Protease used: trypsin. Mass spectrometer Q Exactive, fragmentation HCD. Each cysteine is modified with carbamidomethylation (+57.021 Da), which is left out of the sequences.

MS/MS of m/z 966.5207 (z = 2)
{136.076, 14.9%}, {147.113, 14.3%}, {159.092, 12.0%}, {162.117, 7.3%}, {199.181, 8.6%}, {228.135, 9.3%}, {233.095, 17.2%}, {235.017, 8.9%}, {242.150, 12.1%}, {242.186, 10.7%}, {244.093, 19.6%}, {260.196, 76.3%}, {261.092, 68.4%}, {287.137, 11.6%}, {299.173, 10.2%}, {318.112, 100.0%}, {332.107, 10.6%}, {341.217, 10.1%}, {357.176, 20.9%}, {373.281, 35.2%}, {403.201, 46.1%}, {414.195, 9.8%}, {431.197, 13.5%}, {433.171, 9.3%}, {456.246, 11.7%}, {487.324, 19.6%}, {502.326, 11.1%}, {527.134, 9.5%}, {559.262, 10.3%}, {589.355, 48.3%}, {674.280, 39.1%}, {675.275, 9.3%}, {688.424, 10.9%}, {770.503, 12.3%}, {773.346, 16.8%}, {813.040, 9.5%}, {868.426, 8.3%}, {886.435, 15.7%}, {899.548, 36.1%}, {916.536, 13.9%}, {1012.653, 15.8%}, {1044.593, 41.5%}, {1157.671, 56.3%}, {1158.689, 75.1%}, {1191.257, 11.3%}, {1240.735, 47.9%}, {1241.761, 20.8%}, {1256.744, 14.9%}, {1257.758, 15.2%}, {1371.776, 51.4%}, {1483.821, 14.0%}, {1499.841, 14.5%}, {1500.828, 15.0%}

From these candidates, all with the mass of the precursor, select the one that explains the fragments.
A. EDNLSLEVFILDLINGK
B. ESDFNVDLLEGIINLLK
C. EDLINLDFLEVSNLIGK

ESDFNVDLLEGIINLLK, labeled B. Count the b and y ions that match: 1 for A, 9 for B and 1 for C.

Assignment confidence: 99%
Peak assignments: 147.113: y1, 242.186: y2-H2O, 260.196: y2, 332.107: b3, 341.217: internal-IIN, 373.281: y3, 487.324: y4, 674.280: b6-H2O, 675.275: b6-NH3, 770.503: y7, 899.548: y8, 1012.653: y9, 1240.735: y11